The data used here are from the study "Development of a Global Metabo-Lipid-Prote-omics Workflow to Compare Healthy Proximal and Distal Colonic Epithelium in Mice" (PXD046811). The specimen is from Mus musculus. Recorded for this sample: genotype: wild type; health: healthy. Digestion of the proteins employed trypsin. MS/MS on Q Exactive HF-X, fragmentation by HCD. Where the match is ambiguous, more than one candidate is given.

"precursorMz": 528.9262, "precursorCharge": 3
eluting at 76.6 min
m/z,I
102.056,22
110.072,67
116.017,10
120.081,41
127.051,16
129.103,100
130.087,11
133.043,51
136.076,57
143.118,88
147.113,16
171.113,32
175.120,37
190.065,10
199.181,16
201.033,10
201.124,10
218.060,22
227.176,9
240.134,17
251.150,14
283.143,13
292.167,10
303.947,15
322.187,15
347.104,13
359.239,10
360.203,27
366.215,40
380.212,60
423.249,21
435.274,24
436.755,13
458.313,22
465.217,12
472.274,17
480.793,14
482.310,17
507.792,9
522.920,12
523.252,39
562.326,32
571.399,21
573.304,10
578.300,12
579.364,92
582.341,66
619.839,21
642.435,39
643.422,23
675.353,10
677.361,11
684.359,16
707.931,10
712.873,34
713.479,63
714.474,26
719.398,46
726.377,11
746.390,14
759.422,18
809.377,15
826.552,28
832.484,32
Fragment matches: 175.120: y1 +R | 322.187: y2 +F | 435.274: y3 +I | 582.341: y4 +F | 719.398: y5 +H | 360.203: y5(2+) | 832.484: y6 +L | 480.793: y7(2+) +K | 562.326: y8(2+) +Y | 619.839: y9(2+) +D | 684.359: y10(2+) +E | 712.873: y11(2+) +G | 218.060: b2 +C[+57.0215]G | 347.104: b3 +E | 472.274: y7-17(2+) | 675.353: y10-18(2+) | 133.043: a1 | 190.065: a2 | 522.920: precursor-18(3+) | 523.252: precursor-17(3+) | 251.150: internal-LH | 292.167: internal-YK | 102.056: Imm-E | 110.072: Imm-H | 120.081: Imm-F | 136.076: Imm-Y
Best candidate: C[+57.0215]GEDYKLHFIFR, 99%
PTMs: carbamidomethylation on C1
Calculated mass: 1583.7555 Da
Precursor error: +0.8 ppm
Matched intensity: 44%
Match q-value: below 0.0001
Protein: Calnexin (Canx, P35564)
Location: 195-206